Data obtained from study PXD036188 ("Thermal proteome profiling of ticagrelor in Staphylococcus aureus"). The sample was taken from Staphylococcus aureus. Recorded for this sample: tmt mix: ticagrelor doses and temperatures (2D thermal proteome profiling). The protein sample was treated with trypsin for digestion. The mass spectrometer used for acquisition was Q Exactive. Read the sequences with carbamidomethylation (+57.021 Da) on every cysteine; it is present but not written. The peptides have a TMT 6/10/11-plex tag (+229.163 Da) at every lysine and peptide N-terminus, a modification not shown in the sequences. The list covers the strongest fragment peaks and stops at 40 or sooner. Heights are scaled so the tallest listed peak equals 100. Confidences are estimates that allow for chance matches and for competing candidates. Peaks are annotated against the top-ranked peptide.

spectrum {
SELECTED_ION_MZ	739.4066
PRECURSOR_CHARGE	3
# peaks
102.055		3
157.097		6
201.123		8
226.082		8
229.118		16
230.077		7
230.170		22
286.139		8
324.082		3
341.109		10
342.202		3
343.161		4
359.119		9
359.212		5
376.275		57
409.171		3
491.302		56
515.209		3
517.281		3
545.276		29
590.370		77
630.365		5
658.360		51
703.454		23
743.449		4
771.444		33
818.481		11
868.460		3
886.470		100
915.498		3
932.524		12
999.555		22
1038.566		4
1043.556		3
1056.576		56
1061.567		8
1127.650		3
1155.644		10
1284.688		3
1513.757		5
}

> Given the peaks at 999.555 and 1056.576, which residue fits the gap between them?
Observed difference: 57.021. Matching residue: glycine (G). Residue mass: 57.021.

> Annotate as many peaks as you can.
376.28 = y1 +K | 491.30 = y2 +D | 590.37 = y3 +V | 703.45 = y4 +I | 818.48 = y5 +D | 932.52 = y6 +N | 1061.57 = y7 +E | 359.21 = b1 +E | 545.28 = b3 +GE | 658.36 = b4 +L | 771.44 = b5 +I | 886.47 = b6 +D | 999.56 = b7 +L | 1056.58 = b8 +G | 1155.64 = b9 +V | 1284.69 = b10 +E | 1513.76 = b12 +ND | 915.50 = y6-NH3 | 1043.56 = y7-H2O | 868.46 = b6-H2O | 1038.57 = b8-H2O | 517.28 = a3 | 630.37 = a4 | 743.45 = a5 | 1127.65 = a9 | 157.10 = internal-GV | 201.12 = internal-ID-CO | 229.12 = internal-ID | 230.08 = internal-ND | 286.14 = internal-DLG | 341.11 = internal-END-H2O | 342.20 = internal-LID | 343.16 = internal-VEN | 359.12 = internal-END | 102.06 = immonium E | 230.17 = whole tag

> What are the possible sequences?
EGELIDLGVENDIVDK [99%]

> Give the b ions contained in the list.
b1, b3, b4, b5, b6, b7, b8, b9, b10 and b12.

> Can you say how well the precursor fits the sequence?
The theoretical value, m/z 739.4069, yields a relative error of -0.4 ppm.

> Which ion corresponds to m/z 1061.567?
m/z 1061.567 is y7: the last 7 residues (ENDIVDK), charge 1+.

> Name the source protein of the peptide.
Protein RecA (recA, P68845), residues 270 to 285 (not unique: other genes encoding it, 2).